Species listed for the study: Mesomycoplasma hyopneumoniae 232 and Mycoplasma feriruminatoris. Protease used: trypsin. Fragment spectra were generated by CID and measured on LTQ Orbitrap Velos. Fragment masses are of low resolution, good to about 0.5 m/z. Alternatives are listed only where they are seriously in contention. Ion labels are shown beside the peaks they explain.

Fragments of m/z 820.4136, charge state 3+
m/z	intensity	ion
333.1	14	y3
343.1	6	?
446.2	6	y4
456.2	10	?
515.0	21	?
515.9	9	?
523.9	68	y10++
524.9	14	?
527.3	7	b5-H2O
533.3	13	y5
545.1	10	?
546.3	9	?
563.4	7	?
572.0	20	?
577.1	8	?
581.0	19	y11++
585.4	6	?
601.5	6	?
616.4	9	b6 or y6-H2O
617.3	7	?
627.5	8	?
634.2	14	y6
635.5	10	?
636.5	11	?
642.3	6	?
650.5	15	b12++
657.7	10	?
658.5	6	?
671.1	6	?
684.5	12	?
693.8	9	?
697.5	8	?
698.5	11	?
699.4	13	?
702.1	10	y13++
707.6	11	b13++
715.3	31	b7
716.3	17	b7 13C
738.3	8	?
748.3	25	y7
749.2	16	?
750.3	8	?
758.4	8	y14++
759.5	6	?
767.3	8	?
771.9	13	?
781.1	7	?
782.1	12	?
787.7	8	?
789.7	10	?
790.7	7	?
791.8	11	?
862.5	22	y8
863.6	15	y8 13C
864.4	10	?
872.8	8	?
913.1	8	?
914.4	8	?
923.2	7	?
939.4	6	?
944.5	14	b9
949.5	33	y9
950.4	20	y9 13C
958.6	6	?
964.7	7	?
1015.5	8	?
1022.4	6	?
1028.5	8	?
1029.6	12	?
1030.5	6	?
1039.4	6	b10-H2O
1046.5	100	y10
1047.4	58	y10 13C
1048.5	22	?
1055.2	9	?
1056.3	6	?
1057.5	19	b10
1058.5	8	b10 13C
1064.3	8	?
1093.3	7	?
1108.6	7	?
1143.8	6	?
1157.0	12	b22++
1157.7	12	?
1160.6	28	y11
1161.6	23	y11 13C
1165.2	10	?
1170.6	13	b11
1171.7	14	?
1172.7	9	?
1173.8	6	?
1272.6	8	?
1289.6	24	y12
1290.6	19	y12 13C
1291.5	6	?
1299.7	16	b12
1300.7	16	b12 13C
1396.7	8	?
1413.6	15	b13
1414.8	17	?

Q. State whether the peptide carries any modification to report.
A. No, none to report.

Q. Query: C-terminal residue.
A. Lysine, symbol K.

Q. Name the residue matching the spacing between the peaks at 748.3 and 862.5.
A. The distance between the peaks is 114.2, which fits the residue mass of asparagine (N), 114.0.

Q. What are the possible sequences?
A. SKDTIAVDNLIENPSNNTSLGEK
Confidence in the match: 99%

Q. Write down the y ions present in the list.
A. y3, y4, y5, y6, y7, y8, y9, y10, y11, y12, y13 and y14.

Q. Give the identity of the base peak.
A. m/z 1046.5 corresponds to y10, i.e. the last 10 residues (PSNNTSLGEK), charge 1+.

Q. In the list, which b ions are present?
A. b7, b9, b10, b11, b12, b13 and b22.